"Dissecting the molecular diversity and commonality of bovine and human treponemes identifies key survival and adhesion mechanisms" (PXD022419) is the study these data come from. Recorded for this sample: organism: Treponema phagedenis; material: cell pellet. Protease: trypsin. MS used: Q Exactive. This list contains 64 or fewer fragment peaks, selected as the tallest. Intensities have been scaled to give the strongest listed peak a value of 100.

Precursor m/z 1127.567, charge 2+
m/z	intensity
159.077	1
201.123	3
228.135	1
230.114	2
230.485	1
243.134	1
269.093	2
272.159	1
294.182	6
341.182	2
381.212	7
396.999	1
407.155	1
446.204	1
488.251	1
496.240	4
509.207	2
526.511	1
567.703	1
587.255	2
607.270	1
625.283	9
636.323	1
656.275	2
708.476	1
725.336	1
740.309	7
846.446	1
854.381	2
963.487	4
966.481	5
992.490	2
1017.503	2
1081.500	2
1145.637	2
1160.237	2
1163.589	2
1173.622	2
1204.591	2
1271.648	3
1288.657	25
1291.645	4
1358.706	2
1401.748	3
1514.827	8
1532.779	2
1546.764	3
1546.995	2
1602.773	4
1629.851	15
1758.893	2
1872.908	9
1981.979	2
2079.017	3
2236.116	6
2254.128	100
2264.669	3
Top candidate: SAISFAETRPIDLIDEDSFK
Match probability: 99%
Mods: none
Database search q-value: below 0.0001
Source protein: Tetratricopeptide repeat protein (FUT82_07440, A0A0B7H114)
Order taken from the database: S1-A2, S4-R9, P10-I11, F19-K20
Assignments: precursor = 2254.13, b12 = 1288.66, b15 = 1629.85, y5 = 625.28, b14 = 1514.83, y6 = 740.31, y3 = 381.21, y2 = 294.18, y8 = 966.48, y4 = 496.24, y11 = 1291.65, b9 = 963.49, b13 = 1401.75, y18-NH3 = 2079.02, internal-IS = 201.12, b16 = 1758.89, y9 = 1081.50, b11 = 1173.62, a11 = 1145.64, b4-H2O = 341.18, y5-H2O = 607.27, b2 = 159.08, b12-NH3 2+ = 636.32, b5-H2O = 488.25, b3 = 272.16